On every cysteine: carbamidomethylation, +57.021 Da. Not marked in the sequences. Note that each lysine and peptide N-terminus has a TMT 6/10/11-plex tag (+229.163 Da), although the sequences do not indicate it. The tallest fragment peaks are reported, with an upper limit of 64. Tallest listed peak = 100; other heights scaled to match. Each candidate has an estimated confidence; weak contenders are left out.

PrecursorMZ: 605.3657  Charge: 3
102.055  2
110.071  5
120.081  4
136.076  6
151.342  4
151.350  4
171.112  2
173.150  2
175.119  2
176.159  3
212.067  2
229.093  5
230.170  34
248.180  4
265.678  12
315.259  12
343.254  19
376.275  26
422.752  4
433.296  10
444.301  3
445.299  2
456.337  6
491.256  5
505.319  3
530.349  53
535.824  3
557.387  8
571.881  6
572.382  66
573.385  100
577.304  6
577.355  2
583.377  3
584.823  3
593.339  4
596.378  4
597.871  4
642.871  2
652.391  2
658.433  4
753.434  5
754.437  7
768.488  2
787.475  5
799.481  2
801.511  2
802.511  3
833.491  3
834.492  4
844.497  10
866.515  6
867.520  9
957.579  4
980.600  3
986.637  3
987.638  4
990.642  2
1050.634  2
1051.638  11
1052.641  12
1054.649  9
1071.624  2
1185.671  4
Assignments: y1 (376.28), y2 (433.30), y3 (530.35), y3^2 (265.68), b2 (444.30), b3 (557.39), b4 (658.43), b5 (787.48), b6 (844.50), b7 (957.58), b8 (1071.62), b9 (1185.67), immonium E (102.06), whole tag (230.17)
Likeliest peptide: TLLTEGLNNVPGK (good)
Theoretical neutral mass: 1813.0715 Da
Precursor error: +2.1 ppm
Cleavages seen: 11 of 12
Observed mass: 1813.075 Da

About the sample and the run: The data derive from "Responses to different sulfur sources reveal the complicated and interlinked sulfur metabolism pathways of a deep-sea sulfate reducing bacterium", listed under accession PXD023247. The sample analysed here came from Oceanidesulfovibrio marinus. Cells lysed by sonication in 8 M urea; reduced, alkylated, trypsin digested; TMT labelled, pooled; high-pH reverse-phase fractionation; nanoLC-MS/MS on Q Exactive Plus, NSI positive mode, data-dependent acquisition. The sample: run type: fraction series; strain: CS1; material: cells. The peptides come from proteins digested with trypsin. These are HCD spectra acquired on Q Exactive Plus.